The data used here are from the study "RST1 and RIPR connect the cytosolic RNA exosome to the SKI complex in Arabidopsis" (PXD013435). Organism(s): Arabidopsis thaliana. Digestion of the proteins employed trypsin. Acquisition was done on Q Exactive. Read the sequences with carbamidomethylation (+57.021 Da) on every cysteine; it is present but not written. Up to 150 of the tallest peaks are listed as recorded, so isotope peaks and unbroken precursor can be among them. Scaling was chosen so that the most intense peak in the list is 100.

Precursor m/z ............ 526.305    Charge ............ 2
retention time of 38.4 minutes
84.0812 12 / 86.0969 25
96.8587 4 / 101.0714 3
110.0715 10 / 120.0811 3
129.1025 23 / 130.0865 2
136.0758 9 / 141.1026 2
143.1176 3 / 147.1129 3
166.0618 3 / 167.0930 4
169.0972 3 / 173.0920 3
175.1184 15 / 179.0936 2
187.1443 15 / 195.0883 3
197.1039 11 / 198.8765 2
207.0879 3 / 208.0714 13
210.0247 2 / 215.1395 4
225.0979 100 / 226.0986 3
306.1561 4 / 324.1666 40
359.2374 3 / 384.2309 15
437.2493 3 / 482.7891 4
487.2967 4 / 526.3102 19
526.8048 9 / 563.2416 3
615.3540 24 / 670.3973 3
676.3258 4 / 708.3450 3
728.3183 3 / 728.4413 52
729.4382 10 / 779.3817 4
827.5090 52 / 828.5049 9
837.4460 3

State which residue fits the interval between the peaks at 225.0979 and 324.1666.
The spacing of 99.0687 matches valine (V), whose residue mass is 99.0684.

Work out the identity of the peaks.
86.10: imm(L/I)
101.07: imm(Q)
110.07: imm(H)
175.12: y1
197.10: a2
207.09: b2-H2O
225.10: b2
226.10: b2 M+1
306.16: b3-H2O
324.17: b3
359.24: y3
437.25: b4
482.79: y8++
487.30: y4
615.35: y5
728.44: y6
729.44: y6 M+1
827.51: y7
828.50: y7 M+1

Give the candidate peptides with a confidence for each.
SHVIQQAIR [99%]

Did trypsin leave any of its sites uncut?
No, none.

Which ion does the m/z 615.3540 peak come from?
The annotation at m/z 615.3540 is y5, which stands for the last 5 residues (QQAIR), charge 1+.